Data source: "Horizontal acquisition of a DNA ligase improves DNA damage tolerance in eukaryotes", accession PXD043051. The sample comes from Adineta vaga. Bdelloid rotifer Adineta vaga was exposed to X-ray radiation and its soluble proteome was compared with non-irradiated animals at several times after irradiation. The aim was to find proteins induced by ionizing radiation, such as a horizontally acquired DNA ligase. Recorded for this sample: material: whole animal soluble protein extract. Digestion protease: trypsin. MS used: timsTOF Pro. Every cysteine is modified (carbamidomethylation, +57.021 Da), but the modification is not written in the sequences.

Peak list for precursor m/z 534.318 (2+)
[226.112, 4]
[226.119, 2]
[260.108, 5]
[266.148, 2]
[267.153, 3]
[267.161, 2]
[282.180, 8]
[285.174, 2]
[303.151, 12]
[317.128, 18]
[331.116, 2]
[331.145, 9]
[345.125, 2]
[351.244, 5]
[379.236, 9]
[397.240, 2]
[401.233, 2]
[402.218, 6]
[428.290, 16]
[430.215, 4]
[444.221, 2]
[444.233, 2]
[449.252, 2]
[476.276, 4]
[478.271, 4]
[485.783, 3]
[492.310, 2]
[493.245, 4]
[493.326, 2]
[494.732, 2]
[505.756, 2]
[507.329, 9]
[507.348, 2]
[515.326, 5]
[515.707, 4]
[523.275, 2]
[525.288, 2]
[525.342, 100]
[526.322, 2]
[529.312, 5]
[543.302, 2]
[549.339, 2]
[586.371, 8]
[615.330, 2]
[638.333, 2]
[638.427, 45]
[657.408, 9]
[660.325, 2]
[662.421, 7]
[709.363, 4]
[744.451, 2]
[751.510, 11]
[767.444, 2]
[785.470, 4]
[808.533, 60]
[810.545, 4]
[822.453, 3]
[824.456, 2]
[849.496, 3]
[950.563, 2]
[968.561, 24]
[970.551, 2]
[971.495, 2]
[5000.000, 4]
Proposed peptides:
#1 VCGILPAPIK 0.99
Mods: only the fixed ones
Molecular formula: C49H86N12O12S
Calculated monoisotopic mass: 1066.6209 Da
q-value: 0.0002
Precursor neutral mass: 1066.621 Da
Order taken from the database: A7-K10
Assigned peaks: 260.108 = b(2) | 317.128 = b(3) | 331.145 = int CGI | 379.236 = int LPAP | 402.218 = a(4) | 428.290 = y(4) | 430.215 = b(4) | 444.233 = int CGIL | 476.276 = y(9)-NH3++ | 525.288 = b(5)-H2O | 525.342 = y(5) | 543.302 = b(5) | 638.427 = y(6) | 751.510 = y(7) | 808.533 = y(8) | 968.561 = y(9)